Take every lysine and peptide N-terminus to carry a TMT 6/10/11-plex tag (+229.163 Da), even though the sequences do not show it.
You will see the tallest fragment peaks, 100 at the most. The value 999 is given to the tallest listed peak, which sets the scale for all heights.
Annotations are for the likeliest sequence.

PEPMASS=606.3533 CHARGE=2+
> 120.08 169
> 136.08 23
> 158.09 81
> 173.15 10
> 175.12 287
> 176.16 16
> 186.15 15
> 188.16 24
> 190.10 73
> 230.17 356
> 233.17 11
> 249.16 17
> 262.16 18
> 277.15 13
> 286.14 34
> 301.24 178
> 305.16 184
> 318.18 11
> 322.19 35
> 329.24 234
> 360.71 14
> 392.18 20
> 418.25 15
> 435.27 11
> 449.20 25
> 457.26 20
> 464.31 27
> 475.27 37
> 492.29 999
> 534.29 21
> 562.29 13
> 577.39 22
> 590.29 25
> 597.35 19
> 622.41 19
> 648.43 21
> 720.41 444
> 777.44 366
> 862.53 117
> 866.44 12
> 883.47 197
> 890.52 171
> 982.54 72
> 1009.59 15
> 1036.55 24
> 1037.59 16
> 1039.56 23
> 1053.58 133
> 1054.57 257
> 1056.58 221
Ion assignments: 175.12 [y1], 322.19 [y2], 435.27 [y3], 883.47 [y7], 329.24 [b1], 720.41 [b4], 777.44 [b5], 890.52 [b6], 1037.59 [b7], 158.09 [y1-NH3], 305.16 [y2-NH3], 418.25 [y3-NH3], 475.27 [y4-NH3], 590.29 [y5-NH3], 866.44 [y7-NH3], 301.24 [a1], 464.31 [a2], 577.39 [a3], 862.53 [a6], 1009.59 [a7], 597.35 [p-H2O^2], 249.16 [internal YL-CO], 277.15 [internal YL], 286.14 [internal LDG], 318.18 [internal GLF], 392.18 [internal YLD], 449.20 [internal YLDG], 120.08 [immonium F], 136.08 [immonium Y], 230.17 [whole tag]
Best candidate: VYLDGLFR
Estimated confidence: 0.98
Formula: C55[13C]4H91N12[15N]O14
Monoisotopic mass: 1210.6913 Da
Precursor mass error: +0.6 ppm
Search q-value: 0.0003

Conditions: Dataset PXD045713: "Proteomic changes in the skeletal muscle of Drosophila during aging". Taxonomy: Drosophila melanogaster. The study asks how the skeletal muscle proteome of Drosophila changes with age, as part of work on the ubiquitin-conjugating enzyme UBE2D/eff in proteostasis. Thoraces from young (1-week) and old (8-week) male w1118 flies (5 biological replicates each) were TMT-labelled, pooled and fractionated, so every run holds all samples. Recorded for this sample: run type: fraction series; strain: w1118; material: thorax (skeletal muscle), male; mixed conditions: age 1 week and 8 weeks; fraction: 13. For digestion, trypsin was used. Data were collected with HCD fragmentation on Orbitrap Fusion.